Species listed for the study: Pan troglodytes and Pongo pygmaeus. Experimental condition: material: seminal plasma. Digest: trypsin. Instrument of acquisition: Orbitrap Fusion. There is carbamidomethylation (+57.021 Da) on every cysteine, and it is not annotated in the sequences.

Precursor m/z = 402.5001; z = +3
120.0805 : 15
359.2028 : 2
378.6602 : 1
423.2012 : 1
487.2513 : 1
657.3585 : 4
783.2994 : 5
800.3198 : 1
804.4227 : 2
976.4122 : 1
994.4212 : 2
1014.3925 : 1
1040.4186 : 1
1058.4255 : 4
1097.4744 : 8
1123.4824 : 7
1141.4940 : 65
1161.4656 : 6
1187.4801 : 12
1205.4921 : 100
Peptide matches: unknown